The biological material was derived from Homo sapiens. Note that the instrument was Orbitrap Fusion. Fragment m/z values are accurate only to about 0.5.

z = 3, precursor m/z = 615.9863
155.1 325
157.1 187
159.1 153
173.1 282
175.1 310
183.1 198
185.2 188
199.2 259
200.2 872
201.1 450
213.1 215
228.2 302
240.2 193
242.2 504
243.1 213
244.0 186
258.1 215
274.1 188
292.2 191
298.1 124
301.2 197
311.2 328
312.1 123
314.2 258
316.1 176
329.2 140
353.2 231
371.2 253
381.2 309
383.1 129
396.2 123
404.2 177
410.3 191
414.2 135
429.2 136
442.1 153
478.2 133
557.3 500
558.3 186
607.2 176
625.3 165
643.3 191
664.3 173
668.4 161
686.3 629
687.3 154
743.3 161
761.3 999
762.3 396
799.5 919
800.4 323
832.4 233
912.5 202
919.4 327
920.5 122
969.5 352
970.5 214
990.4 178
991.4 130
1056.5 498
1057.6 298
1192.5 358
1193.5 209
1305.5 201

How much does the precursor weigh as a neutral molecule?
1844.937 Da; that is (m/z − 1.00728) times 3.

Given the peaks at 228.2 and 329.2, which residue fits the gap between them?
The residue mass of threonine (T) is 101.0, which matches the gap of 101.0.

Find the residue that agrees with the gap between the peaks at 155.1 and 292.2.
Gap of 137.1 observed, consistent with residue mass 137.1 for histidine (H).

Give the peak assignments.
y1 (155.1); y2 (292.2); y4 (478.2); y5 (607.2); y6 (664.3); y7 (761.3); y7^2+ (381.2); y8 (832.4); y9 (919.4); y10 (990.4); y12 (1192.5); y13 (1305.5); b2 (228.2); b3 (329.2); y2-H2O (274.1); y3-NH3 (404.2); y7-H2O (743.3); b3-H2O (311.2); b4-H2O (410.3); a2 (200.2); a3 (301.2); y7 13C (762.3); y9 13C (920.5); y10 13C (991.4); y12 13C (1193.5)

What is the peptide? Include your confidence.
{"NLTVILSDASAPGEGEHK(+8.01)": 0.99}

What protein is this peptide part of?
5'-3' exoribonuclease 2 (XRN2, Q9H0D6), residues 190 to 207.

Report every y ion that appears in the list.
y1, y2, y4, y5, y6, y7, y8, y9, y10, y12 and y13.

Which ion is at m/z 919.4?
m/z: 919.4 | Ion: y9 | Description: the last 9 residues (SAPGEGEHK), charge 1+